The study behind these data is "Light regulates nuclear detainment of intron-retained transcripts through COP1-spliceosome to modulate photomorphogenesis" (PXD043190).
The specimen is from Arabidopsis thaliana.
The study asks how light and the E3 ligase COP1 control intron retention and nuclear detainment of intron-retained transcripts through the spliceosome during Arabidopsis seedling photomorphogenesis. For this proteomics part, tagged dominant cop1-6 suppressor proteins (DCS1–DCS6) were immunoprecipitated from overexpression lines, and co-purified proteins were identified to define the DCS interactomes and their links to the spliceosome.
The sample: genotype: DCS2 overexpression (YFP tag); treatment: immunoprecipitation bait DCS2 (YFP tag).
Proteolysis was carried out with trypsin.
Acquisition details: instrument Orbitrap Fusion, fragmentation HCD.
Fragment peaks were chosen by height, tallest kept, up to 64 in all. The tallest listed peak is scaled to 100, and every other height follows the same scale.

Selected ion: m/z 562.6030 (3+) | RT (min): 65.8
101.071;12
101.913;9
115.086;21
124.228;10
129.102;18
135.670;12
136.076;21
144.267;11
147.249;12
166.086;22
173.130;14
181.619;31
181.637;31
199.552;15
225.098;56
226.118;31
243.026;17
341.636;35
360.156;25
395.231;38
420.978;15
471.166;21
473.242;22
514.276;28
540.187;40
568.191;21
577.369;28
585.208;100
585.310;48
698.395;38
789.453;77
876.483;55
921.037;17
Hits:
1) SHMDNPQSPDFLLGK: 0.99
PTMs: none; Theoretical neutral mass: 1684.7879 Da; Precursor mass error: -0.4 ppm; Explained intensity: 55%; Cleavages seen: 7 of 14; Specificity: one end was not made by the enzyme; Residues the ladder does not order: S1-H2, M3-D4, P9-D10, F11-K15
Peak identities:
mz,ion
577.369,y5
789.453,y7
395.231,y7^2
876.483,y8
225.098,b2
471.166,b4
585.208,b5
341.636,b6^2
129.102,y1-H2O
226.118,internal-PQ
360.156,internal-PDF
473.242,internal-PDFL
101.071,immonium Q